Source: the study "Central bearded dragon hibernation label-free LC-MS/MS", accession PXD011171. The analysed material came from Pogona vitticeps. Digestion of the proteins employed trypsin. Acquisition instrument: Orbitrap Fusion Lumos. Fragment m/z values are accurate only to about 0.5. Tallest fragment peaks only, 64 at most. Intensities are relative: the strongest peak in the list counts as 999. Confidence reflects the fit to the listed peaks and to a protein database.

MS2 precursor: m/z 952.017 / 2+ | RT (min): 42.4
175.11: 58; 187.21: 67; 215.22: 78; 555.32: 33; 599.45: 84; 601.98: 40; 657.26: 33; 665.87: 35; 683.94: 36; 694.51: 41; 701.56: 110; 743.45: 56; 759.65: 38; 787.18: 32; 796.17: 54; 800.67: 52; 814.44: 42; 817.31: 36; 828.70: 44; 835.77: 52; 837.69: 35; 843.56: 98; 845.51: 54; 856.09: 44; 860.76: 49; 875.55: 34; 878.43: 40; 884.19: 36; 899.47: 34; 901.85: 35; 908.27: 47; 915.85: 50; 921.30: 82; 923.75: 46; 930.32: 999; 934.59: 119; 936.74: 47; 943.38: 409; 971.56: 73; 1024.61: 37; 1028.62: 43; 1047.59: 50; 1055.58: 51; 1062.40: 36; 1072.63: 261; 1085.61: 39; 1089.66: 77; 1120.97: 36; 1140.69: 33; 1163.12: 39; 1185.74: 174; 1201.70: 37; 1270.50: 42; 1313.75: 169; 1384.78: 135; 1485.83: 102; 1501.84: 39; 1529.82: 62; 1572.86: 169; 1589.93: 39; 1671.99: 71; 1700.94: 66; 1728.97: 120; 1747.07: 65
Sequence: TIVSTAQITQTTQRQAR - almost certain, 99%
Modified residues: none
Protein match: Titin (TTN, A0ABM5EUM0)
Protein's organism: Pogona vitticeps
Order not fixed by the main ion series: T1-I2, S4-A6, T9-R14, Q15-A16
Marked peaks:
  175.11 y1
  187.21 a2
  215.22 b2
  555.32 b6-H2O
  601.98 y10++
  665.87 y11++
  701.56 b7 or y12++
  814.44 b8
  843.56 y7-NH3
  943.38 prec-H2O++
  971.56 y8-NH3
  1072.63 y9-NH3
  1089.66 y9
  1185.74 y10-NH3
  1313.75 y11-NH3
  1384.78 y12-NH3
  1485.83 y13-NH3
  1501.84 a14
  1529.82 b14
  1572.86 y14-NH3
  1589.93 y14
  1671.99 y15-NH3
  1700.94 a16
  1728.97 b16